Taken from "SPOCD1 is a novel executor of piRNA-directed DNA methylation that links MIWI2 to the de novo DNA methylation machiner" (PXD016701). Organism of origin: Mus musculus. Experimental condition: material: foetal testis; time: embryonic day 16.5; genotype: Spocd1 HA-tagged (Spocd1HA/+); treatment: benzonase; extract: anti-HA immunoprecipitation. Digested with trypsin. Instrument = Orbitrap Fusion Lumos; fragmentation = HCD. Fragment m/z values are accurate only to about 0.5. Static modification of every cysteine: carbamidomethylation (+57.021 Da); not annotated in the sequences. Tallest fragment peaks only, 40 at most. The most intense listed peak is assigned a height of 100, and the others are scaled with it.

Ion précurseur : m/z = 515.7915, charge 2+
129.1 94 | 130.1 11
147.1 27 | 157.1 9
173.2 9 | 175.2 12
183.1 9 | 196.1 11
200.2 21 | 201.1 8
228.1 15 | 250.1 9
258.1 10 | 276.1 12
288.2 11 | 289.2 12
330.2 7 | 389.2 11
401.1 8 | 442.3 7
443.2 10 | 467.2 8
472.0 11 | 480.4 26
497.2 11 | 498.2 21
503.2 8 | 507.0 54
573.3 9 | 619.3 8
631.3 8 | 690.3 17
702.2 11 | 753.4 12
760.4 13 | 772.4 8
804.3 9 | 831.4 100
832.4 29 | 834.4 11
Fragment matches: 147.1: y1 +K, 702.2: y6, 831.4: y7 +E, 480.4: y8²⁺ +K, 200.2: b2 +AK, 442.3: b4 +EL, 129.1: y1-H2O, 330.2: y3-NH3, 183.1: b2-NH3, 507.0: p-H2O²⁺, 832.4: y7 13C
Likeliest peptide: AKELIEEAK
How sure: toss-up
Other contenders: EEAKLAIEK [long shot]
More than one sequence is compatible with the scan.
Neutral mass: 1029.568 Da